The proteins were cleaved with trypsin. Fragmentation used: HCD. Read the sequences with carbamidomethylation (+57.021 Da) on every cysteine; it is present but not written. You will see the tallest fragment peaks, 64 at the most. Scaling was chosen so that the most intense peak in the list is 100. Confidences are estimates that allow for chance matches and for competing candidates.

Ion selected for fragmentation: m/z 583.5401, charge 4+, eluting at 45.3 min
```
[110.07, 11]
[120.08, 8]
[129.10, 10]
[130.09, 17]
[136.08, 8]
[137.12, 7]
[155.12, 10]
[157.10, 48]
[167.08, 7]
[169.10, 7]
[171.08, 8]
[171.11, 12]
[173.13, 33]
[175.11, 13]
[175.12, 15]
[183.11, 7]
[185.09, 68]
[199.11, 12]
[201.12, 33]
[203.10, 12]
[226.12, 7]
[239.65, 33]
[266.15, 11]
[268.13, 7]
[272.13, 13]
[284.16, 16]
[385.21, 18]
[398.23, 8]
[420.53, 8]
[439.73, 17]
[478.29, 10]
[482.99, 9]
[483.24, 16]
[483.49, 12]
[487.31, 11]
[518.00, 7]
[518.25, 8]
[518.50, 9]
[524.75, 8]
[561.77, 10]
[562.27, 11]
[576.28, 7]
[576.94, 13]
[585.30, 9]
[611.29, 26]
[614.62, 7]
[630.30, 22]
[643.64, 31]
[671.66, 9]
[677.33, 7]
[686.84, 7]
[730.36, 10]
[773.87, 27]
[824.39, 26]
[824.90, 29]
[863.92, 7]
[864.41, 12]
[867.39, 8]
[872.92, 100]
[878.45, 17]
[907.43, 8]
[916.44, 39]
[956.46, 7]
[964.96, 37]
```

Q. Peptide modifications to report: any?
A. Nope.

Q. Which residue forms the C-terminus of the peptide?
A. Arginine (R)

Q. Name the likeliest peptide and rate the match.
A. LSTTPSPTSSLHEDGVEDFRR - near certain, 99%

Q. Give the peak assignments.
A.
m/z 110.07: H immonium
m/z 120.08: F immonium
m/z 129.10: internal-GV-CO
m/z 157.10: internal-GV
m/z 167.08: internal-PS-H2O
m/z 171.11: internal-TP-CO
m/z 173.13: a2
m/z 175.12: y1
m/z 183.11: b2-H2O
m/z 185.09: internal-PS
m/z 199.11: internal-TP
m/z 201.12: b2
m/z 203.10: internal-TT
m/z 239.65: y3 2+
m/z 272.13: internal-DGV
m/z 284.16: b3-H2O
m/z 385.21: b4-H2O
m/z 420.53: y10 3+
m/z 439.73: y7 2+
m/z 478.29: y3
m/z 561.77: y9 2+
m/z 562.27: y9 2+ isotope
m/z 611.29: y16 3+
m/z 630.30: y10 2+
m/z 643.64: y17 3+
m/z 677.33: y18 3+
m/z 686.84: y11 2+
m/z 730.36: y12 2+
m/z 773.87: y13 2+
m/z 824.39: y14 2+
m/z 824.90: y14 2+ isotope
m/z 863.92: y15-H2O 2+
m/z 864.41: y15-NH3 2+
m/z 872.92: y15 2+
m/z 878.45: y7
m/z 907.43: y16-H2O 2+
m/z 916.44: y16 2+
m/z 964.96: y17 2+

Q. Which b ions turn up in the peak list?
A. b2.

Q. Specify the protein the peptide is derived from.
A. TOX high mobility group box family member 4 (TOX4, O94842), residues 173 to 193.

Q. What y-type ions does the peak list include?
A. y1, y3, y7, y9, y10, y11, y12, y13, y14, y15, y16, y17 and y18.

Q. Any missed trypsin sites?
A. Cleavage was missed after R20, for a total of 1.